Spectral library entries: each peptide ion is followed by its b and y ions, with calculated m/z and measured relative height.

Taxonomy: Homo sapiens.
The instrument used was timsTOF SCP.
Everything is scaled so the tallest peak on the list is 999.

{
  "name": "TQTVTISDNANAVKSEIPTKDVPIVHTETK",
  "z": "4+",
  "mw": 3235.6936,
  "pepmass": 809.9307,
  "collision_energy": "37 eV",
  "peak_list": [[230.114, 510, "b2"], [331.161, 481, "b3"], [462.761, 306, "y8²⁺"], [478.251, 671, "y4"], [512.295, 474, "y9²⁺"], [531.277, 416, "b5"], [615.310, 999, "y5"], [633.856, 350, "y11²⁺"], [644.361, 642, "b6"], [714.378, 168, "y6"], [732.906, 635, "y13²⁺"], [789.448, 277, "y14²⁺"], [827.462, 576, "y7"], [897.486, 387, "y16²⁺"], [924.515, 452, "y8"], [1138.610, 197, "y10"], [1253.661, 707, "y23²⁺"]]
}

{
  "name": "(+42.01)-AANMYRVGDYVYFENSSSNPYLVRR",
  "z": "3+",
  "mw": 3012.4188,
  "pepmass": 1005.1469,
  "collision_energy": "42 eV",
  "peak_list": [[331.220, 639, "y2"], [402.248, 543, "y6²⁺"], [502.785, 999, "y8²⁺"], [646.839, 719, "y11²⁺"], [706.436, 350, "y5"], [905.430, 175, "b8"], [1005.439, 202, "b17²⁺"], [1020.457, 158, "b9"], [1091.596, 491, "y9"]]
}

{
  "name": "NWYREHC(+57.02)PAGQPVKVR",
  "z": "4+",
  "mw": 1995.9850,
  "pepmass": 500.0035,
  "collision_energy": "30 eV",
  "peak_list": [[274.187, 502, "y2"], [299.705, 664, "y5²⁺"], [392.245, 251, "y7²⁺"], [402.282, 753, "y3"], [427.764, 261, "y8²⁺"], [443.701, 94, "b6²⁺"], [464.193, 115, "b3"], [476.290, 999, "y9²⁺"], [501.351, 753, "y4"], [523.717, 408, "b7²⁺"], [572.243, 377, "b8²⁺"], [598.404, 868, "y5"], [607.762, 246, "b9²⁺"], [620.294, 288, "b4"], [636.272, 256, "b10²⁺"], [700.302, 183, "b11²⁺"], [726.462, 173, "y6"], [749.337, 241, "b5"], [767.407, 356, "y13²⁺"], [783.484, 439, "y7"], [854.521, 110, "y8"], [886.395, 282, "b6"], [1046.426, 78, "b7"], [1111.604, 282, "y10"]]
}